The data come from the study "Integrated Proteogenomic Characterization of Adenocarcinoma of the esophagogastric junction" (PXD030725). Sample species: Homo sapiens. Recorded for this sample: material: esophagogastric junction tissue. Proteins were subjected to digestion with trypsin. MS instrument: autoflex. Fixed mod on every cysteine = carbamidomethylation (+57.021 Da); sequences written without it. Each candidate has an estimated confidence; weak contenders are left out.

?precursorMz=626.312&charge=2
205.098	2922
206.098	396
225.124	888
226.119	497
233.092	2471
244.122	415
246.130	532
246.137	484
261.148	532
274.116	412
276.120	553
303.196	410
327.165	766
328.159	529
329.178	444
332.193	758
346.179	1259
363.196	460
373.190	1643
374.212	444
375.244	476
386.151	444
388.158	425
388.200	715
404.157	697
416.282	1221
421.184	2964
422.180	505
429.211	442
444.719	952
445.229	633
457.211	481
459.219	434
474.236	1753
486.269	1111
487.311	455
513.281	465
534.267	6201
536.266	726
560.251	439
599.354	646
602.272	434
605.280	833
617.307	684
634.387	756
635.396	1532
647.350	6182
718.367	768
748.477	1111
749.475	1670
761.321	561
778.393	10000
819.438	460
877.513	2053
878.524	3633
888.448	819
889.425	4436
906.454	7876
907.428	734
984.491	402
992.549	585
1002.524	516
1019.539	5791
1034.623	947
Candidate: TMLQMILCNK
Estimated confidence: secure
Modifications: only the fixed ones
Explained intensity: 64%
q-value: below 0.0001
Protein: Annexin A10 (ANXA10, Q9UJ72)
Residues: 193-202
Observed mass: 1250.609 Da
Peak labels: a2 (205.098), b2 (233.092), b3 (346.179), MLQ internal (373.190), y3-NH3 (404.157), y3 (421.184), b4-NH3 (457.211), b4 (474.236), LQMI internal (486.269), y4 (534.267), b5 (605.280), precursor-H2O++ (617.307), y5 (647.350), b6 (718.367), y6 (778.393), y7-NH3 (889.425), y7 (906.454), y8-NH3 (1002.524), y8 (1019.539)